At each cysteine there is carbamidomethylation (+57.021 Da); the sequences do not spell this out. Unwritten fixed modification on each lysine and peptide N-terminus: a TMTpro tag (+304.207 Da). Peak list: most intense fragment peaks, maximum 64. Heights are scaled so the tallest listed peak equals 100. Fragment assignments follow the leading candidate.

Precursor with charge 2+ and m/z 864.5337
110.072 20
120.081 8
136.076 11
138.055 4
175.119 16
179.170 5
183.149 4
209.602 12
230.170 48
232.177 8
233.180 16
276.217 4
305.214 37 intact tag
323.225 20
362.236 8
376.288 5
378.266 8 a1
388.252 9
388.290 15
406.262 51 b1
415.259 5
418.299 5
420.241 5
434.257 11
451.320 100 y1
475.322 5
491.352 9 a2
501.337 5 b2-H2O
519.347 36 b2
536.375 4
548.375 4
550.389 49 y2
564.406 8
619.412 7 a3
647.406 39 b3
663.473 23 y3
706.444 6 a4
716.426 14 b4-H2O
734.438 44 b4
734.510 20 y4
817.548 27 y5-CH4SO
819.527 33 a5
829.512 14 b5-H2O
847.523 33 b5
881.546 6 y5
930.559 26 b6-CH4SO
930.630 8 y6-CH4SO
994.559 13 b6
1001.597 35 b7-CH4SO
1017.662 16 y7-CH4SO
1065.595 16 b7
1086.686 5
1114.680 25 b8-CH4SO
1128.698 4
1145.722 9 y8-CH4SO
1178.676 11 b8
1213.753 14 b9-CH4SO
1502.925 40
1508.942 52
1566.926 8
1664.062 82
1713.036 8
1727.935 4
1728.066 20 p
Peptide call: TIQSIM[Oxidation]AIVK [99%]
PTMs: oxidation on M6; Molecular formula: C65[13C]14H140N14[15N]4O21S; Precursor error: +0.9 ppm; Intensity explained: 62%; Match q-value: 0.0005; Protein match: Guanine nucleotide-binding protein G(i) subunit alpha-2 (GNAI2, P04899); Order not fixed by the main ion series: none

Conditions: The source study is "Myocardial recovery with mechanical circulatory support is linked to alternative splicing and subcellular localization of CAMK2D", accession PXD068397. Sample source (organism): Homo sapiens. The digest was prepared with trypsin. Note that the instrument was Q Exactive HF-X. Note that fragments of known charge are reported as if singly charged.